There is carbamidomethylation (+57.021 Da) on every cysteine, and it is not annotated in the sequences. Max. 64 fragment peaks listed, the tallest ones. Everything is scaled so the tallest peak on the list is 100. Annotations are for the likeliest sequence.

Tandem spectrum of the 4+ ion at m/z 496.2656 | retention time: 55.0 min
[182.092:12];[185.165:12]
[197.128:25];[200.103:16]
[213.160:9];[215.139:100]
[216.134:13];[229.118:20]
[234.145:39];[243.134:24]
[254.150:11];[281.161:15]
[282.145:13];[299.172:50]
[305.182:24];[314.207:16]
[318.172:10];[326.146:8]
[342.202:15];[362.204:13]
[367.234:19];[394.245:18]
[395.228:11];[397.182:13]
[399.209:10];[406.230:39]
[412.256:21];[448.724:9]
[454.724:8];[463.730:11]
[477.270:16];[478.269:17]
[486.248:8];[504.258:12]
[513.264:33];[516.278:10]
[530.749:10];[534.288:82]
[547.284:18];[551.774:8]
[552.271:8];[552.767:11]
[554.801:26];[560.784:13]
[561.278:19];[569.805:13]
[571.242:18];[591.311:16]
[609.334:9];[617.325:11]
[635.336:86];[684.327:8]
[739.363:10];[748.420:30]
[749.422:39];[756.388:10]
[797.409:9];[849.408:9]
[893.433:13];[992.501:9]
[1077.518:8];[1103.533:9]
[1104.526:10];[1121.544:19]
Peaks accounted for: 234.145 -> y2 +SK, 305.182 -> y3 +A, 406.230 -> y4 +T, 477.270 -> y5 +A, 534.288 -> y6 +G, 635.336 -> y7 +T, 318.172 -> y7 2+, 748.420 -> y8 +I, 200.103 -> b2 +QA, 299.172 -> b3 +V, 412.256 -> b4 +I, 893.433 -> b8, 992.501 -> b9 +V, 1121.544 -> b10 +E, 216.134 -> y2-H2O, 516.278 -> y6-H2O, 617.325 -> y7-H2O, 182.092 -> b2-H2O, 281.161 -> b3-H2O, 282.145 -> b3-NH3, 394.245 -> b4-H2O, 395.228 -> b4-NH3, 609.334 -> b6-H2O, 1103.533 -> b10-H2O, 185.165 -> internal VI-CO, 197.128 -> internal IT-H2O, 213.160 -> internal VI, 215.139 -> internal IT, 229.118 -> internal VE, 243.134 -> internal EI, 314.207 -> internal VIT, 342.202 -> internal LVE
Peptide candidates:
1. QAVITNELVEIITGATASK with an aluminium ion in place of three protons (+23.958 Da); the site is not settled [very likely, 90%]
Protein: ATP synthase subunit gamma (CTHT_0057740, G0SCM3)
Species: Chaetomium thermophilum

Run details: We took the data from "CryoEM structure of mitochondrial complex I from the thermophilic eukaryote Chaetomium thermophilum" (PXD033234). Organism: Thermochaetoides thermophila. The sample: material: purified mitochondrial complex I. The proteins had been digested by trypsin. These are HCD spectra acquired on Orbitrap Fusion Lumos.